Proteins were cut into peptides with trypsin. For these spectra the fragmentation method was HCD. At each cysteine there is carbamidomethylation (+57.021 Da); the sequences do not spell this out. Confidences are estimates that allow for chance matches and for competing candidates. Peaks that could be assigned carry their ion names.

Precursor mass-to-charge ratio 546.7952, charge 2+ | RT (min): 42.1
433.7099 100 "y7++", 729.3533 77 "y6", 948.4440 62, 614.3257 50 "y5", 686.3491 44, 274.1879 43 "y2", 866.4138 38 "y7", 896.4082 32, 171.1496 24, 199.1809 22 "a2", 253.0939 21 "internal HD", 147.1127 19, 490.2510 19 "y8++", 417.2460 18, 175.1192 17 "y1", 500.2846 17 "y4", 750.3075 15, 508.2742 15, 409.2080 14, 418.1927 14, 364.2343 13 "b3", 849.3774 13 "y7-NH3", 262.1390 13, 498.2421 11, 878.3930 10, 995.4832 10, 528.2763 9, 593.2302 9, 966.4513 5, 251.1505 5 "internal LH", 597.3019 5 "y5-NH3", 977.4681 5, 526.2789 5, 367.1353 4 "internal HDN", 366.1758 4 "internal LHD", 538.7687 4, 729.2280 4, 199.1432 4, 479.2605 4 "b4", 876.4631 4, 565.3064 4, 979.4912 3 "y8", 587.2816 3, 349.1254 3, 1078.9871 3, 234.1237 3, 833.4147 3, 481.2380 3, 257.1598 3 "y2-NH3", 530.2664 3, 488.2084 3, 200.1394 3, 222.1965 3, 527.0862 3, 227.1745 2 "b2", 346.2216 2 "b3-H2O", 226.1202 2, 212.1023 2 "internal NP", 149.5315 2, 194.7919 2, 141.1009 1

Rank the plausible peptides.
ILHDNPEVR (near certain)
Looks chimeric with: VVSREDFDK (2+, m/z 547.78): y1 147.1127, b2 199.1432, y2 262.1390, y3 409.2080, b6 686.3491, b7 833.4147, y7 896.4082, b8 948.4440, y8 995.4832